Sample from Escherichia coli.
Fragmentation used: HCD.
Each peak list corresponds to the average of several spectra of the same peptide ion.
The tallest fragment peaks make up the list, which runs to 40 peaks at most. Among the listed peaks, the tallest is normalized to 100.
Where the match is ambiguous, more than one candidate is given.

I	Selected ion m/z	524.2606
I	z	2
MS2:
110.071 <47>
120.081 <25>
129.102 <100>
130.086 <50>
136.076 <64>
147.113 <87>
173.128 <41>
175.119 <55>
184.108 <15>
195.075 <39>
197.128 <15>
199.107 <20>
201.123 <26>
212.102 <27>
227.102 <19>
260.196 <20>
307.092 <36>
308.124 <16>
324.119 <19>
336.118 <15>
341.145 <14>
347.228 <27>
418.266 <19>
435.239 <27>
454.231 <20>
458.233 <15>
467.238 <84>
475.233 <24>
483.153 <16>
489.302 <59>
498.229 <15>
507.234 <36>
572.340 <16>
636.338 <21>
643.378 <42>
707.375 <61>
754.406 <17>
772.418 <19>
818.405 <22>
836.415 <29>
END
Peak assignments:
y1: 147.113
y2: 260.196
y3: 347.228
y4: 418.266
y5: 489.302
y6: 636.338
y7: 707.375
y8: 836.415
y9++: 467.238
b2: 212.102
b3: 341.145
y1-H2O: 129.102
y1-NH3: 130.086
y6-CH4SO: 572.340
y7-CH4SO: 643.378
y8-CH4SO: 772.418
y8-H2O: 818.405
y9-CH4SO++: 435.239
y9-H2O++: 458.233
b2-NH3: 195.075
b3-NH3: 324.119
a2: 184.108
internal SL-CO: 173.128
internal PE-CO: 199.107
internal SL: 201.123
internal PE: 227.102
Best candidate: NPEAM[Oxidation]AASLK, probability 99%
Cleavages seen: 9 of 9
From protein: Acetyl-coenzyme A carboxylase carboxyl transferase subunit alpha (accA, P0ABD5)
Location: 278-287
Organism: Escherichia coli
Order taken from the database: none